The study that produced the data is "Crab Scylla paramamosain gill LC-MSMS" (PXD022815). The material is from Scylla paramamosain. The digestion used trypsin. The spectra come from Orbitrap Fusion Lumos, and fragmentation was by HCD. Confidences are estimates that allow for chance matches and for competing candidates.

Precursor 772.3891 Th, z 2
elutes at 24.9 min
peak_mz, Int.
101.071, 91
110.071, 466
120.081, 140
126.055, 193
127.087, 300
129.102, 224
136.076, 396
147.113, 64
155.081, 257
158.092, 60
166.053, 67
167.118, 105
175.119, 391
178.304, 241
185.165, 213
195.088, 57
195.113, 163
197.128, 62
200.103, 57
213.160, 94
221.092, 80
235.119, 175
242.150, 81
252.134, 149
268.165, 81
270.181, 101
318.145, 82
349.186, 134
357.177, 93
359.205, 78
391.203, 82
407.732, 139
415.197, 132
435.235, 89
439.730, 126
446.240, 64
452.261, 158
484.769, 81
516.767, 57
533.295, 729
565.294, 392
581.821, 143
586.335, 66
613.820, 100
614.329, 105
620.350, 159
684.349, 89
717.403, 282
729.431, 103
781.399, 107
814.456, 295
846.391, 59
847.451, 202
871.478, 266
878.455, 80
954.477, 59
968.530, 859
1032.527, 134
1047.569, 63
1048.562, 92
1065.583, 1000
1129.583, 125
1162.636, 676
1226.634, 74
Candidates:
1. YGPPPPGPPPAPPM[+15.9949]R (confident)
Calculated monoisotopic mass: 1542.7653 Da | Precursor mass error: -1.1 ppm | Backbone bonds with an ion: 8 of 14 | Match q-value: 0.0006 | Protein: RRM domain-containing protein (O3P69_016372, A0AAW0TDX0) | Residues: 132-146 | Organism: Scylla paramamosain | Precursor neutral mass: 1542.764 Da | Stretches of unproven order: Y1-G2, P6-G7, P10-M14
Annotation: 175.119 (y1 +R) | 684.349 (y6) | 781.399 (y7 +P) | 391.203 (y7(2+)) | 878.455 (y8 +P) | 439.730 (y8(2+)) | 1032.527 (y10 +PG) | 516.767 (y10(2+)) | 1129.583 (y11 +P) | 565.294 (y11(2+)) | 1226.634 (y12 +P) | 613.820 (y12(2+)) | 221.092 (b2 +YG) | 318.145 (b3 +P) | 415.197 (b4 +P) | 158.092 (y1-17) | 452.261 (y4-64) | 620.350 (y6-64) | 717.403 (y7-64) | 359.205 (y7-64(2+)) | 814.456 (y8-64) | 407.732 (y8-64(2+)) | 871.478 (y9-64) | 968.530 (y10-64) | 484.769 (y10-64(2+)) | 1065.583 (y11-64) | 533.295 (y11-64(2+)) | 1162.636 (y12-64) | 581.821 (y12-64(2+)) | 252.134 (int. GPP) | 349.186 (int. GPPP) | 446.240 (int. PPPPG) | 136.076 (imm. Y)